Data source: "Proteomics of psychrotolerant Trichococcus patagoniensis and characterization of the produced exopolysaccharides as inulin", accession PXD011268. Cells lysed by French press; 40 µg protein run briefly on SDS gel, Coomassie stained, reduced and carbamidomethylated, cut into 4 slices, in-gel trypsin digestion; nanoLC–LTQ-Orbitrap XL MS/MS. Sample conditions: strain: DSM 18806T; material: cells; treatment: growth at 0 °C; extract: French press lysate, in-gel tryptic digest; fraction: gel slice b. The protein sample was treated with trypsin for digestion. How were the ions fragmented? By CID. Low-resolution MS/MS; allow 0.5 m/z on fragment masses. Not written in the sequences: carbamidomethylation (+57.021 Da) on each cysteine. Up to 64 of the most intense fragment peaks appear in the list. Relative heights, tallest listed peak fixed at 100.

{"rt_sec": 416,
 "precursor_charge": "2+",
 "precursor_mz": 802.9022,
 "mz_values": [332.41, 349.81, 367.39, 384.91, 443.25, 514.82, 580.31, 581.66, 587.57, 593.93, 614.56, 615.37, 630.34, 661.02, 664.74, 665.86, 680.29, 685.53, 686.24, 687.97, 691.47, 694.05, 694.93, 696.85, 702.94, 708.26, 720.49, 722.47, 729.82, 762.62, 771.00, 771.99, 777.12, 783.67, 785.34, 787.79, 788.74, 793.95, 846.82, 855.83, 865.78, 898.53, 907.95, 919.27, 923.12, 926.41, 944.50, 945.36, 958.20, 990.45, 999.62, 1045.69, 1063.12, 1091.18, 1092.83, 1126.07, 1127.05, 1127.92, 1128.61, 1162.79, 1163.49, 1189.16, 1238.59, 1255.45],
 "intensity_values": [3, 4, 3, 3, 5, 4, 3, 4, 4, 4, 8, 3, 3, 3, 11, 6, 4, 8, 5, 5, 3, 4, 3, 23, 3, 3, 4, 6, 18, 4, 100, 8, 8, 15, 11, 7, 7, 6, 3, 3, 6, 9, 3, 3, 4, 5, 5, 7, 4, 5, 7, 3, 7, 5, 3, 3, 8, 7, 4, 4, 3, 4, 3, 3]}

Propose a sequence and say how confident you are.
IVHQHAEEM[+15.9949]APAGAK (near certain, 99%)

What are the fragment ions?
443.25	y5
686.24	b6
696.85	y13²⁺
729.82	b14²⁺
919.27	y9
926.41	b8-H2O
944.50	b8
990.45	y10
1255.45	y12

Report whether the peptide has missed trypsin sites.
None were missed.